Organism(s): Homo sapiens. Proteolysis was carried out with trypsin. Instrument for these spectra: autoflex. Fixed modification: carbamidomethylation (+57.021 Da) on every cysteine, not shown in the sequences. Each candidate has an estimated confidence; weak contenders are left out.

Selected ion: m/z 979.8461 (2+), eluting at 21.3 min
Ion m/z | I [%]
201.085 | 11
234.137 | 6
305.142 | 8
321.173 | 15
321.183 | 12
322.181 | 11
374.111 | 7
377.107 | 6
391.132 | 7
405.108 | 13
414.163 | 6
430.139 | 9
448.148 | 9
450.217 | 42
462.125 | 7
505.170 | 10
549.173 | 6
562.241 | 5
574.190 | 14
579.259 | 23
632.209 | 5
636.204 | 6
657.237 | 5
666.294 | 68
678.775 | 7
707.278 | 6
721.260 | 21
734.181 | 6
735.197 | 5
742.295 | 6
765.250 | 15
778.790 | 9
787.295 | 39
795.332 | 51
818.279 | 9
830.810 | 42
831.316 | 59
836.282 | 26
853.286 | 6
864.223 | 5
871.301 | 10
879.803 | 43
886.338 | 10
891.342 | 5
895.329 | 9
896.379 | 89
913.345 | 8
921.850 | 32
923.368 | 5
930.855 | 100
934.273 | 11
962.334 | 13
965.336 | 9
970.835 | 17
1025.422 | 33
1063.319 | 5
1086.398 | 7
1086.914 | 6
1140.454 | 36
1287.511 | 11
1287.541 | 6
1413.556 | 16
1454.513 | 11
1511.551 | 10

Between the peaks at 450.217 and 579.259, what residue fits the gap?
Spacing 129.042 -> glutamate (E), residue mass 129.043.

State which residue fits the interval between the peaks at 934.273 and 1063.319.
The residue mass of glutamate (E) is 129.043, which matches the gap of 129.046.

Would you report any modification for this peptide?
Yes, as follows: phosphorylation on S6.

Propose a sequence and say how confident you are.
AESCGS(ph)FDETESEESSK
Confidence: 0.99

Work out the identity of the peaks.
* 930.855 = precursor-H3PO4 2+
* 896.379 = y8
* 666.294 = y6
* 831.316 = y15-H3PO4 2+ iso1
* 795.332 = y7
* 879.803 = y15 2+
* 830.810 = y15-H3PO4 2+
* 450.217 = y4
* 787.295 = y14-H3PO4 2+
* 1140.454 = y10
* 1025.422 = y9
* 836.282 = y14 2+
* 579.259 = y5
* 721.260 = b7-H3PO4
* 970.835 = precursor-H2O 2+
* 1413.556 = y13-H3PO4
* 321.173 = y3
* 574.190 = b6-H3PO4
* 1287.511 = y11
* 934.273 = b8
* 201.085 = b2
* 1454.513 = y12
* 505.170 = b5
* 1511.551 = y13
* 871.301 = y15-NH3 2+
* 430.139 = b4-H2O
* 895.329 = y16-H3PO4 2+
* 448.148 = b4
* 965.336 = b9-H3PO4
* 678.775 = y12-H3PO4 2+
* 707.278 = y13-H3PO4 2+
* 1063.319 = b9
* 562.241 = y5-NH3

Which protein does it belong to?
Sorting nexin-24 (SNX24, Q9Y343), residues 111 to 127.

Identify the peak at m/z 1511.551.
The identity of the m/z 1511.551 peak is y13: the last 13 residues (GSFDETESEESSK), charge 1+.

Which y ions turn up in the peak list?
y3, y4, y5, y6, y7, y8, y9, y10, y11, y12, y13, y14 and y15.